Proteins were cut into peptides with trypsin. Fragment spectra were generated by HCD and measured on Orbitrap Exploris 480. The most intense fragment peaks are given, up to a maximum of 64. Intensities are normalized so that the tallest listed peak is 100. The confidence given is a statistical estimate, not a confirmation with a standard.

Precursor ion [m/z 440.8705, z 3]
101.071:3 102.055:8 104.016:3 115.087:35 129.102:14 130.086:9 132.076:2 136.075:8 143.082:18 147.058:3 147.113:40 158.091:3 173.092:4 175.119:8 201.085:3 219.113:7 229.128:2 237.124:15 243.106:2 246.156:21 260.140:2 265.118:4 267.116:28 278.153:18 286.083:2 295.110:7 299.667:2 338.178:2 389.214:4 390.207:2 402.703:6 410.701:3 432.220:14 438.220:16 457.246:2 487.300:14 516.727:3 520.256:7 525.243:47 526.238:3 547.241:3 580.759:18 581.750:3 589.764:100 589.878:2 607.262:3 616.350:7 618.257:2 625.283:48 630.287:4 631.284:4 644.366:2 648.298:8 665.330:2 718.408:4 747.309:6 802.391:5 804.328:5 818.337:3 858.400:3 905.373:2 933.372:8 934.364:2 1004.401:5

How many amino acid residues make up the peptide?
Number of residues: 12.

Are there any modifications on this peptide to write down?
Yes. To report: propionamide on C4.

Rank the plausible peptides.
1. AAEC[Propionamide]ARTDGEAR (prob. 90%)

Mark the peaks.
175.119 -> y1 | 246.156 -> y2 | 432.220 -> y4 | 648.298 -> y6 | 402.703 -> y7²⁺ | 438.220 -> y8²⁺ | 525.243 -> y9²⁺ | 589.764 -> y10²⁺ | 625.283 -> y11²⁺ | 143.082 -> b2 | 158.091 -> y1-NH3 | 229.128 -> y2-NH3 | 630.287 -> y6-H2O | 858.400 -> y8-NH3 | 516.727 -> y9-NH3²⁺ | 580.759 -> y10-H2O²⁺ | 115.087 -> a2 | 173.092 -> internal AE-CO | 201.085 -> internal AE | 102.055 -> imm(E)

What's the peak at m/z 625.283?
mz=625.283; ion=y11²⁺; description=the last 11 residues (AECARTDGEAR), charge 2+

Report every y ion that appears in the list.
y1, y2, y4, y6, y7, y8, y9, y10 and y11.

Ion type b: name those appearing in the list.
b2.

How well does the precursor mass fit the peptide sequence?
Theory gives m/z 440.8702; the error is then +0.6 ppm.